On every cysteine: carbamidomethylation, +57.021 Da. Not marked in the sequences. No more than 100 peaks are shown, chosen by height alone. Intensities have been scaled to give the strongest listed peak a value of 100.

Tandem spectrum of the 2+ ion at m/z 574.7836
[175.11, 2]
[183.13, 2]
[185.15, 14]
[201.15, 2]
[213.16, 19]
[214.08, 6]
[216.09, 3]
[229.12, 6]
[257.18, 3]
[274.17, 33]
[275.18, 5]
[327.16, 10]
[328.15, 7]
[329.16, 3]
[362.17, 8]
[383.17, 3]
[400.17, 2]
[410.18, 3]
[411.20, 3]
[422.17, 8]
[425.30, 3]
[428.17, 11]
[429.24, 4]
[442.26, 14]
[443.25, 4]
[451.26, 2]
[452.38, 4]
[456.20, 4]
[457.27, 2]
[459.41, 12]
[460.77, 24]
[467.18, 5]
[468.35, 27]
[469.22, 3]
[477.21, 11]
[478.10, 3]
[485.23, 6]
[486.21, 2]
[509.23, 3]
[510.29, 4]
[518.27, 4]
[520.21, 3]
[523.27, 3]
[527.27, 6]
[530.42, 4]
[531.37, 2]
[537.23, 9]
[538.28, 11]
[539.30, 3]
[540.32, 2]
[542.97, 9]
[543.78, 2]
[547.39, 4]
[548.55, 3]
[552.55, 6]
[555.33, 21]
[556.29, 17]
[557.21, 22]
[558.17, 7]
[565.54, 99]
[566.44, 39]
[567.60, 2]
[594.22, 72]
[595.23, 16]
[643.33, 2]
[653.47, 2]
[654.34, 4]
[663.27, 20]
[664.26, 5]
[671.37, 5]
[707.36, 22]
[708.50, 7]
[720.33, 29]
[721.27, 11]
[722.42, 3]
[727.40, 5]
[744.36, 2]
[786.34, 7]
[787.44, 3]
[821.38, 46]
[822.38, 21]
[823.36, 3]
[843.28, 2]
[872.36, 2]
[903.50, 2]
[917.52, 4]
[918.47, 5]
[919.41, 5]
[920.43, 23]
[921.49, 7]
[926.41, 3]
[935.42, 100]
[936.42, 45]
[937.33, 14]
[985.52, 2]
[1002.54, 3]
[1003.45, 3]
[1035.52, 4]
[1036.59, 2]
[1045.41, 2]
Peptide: IDVNLGDM(ox)QK - 0.99
Mods: oxidation on M8
Mass error: -1.5 ppm
Organism: Escherichia coli
Observed mass: 1147.553 Da
Cleavage: one end was not made by the enzyme
Peak labels:
m/z 565.54: precursor-H2O 2+
m/z 594.22: y5
m/z 821.38: y7
m/z 460.77: y8 2+
m/z 920.43: y8
m/z 707.36: y6
m/z 555.33: b5
m/z 822.38: y7 isotope
m/z 595.23: y5 isotope
m/z 442.26: b4
m/z 538.28: b5-NH3
m/z 537.23: y4
m/z 422.17: y3
m/z 708.50: y6 isotope
m/z 921.49: y8 isotope
m/z 229.12: b2
m/z 727.40: b7
m/z 275.18: y2
m/z 1035.52: y9
m/z 443.25: b4 isotope
m/z 257.18: y2-H2O
m/z 1002.54: b9
m/z 425.30: b4-NH3
m/z 539.30: b5-NH3 isotope
m/z 520.21: y4-NH3
m/z 201.15: a2
m/z 1036.59: y9 isotope
m/z 985.52: b9-NH3

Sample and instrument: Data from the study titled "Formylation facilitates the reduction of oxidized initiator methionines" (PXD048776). Species sampled: Escherichia coli. Recorded for this sample: method: C18 nanoLC, Orbitrap Fusion Lumos, positive mode, DDA CID. Proteins were subjected to digestion with trypsin. Fragmentation: CID. Fragments were measured at unit resolution, so match them within 0.5 m/z.